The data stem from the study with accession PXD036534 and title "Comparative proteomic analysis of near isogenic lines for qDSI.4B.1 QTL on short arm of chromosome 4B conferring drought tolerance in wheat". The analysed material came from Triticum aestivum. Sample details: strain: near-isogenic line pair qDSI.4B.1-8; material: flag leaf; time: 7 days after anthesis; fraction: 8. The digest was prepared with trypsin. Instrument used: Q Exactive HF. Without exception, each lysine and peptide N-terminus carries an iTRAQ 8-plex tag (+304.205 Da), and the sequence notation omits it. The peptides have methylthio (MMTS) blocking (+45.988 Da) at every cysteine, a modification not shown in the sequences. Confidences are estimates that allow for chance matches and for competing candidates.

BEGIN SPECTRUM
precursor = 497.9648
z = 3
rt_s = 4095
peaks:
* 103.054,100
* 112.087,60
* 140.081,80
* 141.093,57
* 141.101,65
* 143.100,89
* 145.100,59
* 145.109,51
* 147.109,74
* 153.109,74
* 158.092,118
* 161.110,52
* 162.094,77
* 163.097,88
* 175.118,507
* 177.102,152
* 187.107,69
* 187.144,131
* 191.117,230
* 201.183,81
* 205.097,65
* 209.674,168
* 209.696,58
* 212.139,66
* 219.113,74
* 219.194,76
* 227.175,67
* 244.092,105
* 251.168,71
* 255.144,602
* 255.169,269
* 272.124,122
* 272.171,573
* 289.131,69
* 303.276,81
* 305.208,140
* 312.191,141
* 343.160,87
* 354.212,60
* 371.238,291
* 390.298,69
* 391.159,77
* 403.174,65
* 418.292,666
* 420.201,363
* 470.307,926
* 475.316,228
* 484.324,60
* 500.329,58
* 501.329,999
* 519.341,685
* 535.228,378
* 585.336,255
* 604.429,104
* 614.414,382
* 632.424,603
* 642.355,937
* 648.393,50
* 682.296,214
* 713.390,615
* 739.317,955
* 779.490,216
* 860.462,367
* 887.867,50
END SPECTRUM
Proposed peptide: ITIFAGDVVPR, 0.99
Elemental formula: C62[13C]7H114N17[15N]O18
Calculated monoisotopic mass: 1490.8764 Da
Error: -2.5 ppm
Matched intensity: 66%
Cleavages seen: 10 of 10
Observed mass: 1490.873 Da
Residues whose order the peaks leave open: none
Assignments:
501.33: b2-H2O
642.36: y6
470.31: y4
519.34: b2
418.29: b1
713.39: y7
632.42: b3
255.14: y2-NH3
272.17: y2
175.12: y1
614.41: b3-H2O
860.46: y8
371.24: y3
585.34: y5
191.12: internal FA-CO
779.49: b4
272.12: internal GDV
158.09: y1-NH3
244.09: internal AGD
604.43: a3
343.16: internal AGDV
391.16: internal FAGD
219.11: internal FA
390.30: a1
354.21: y3-NH3
112.09: imm R-NH3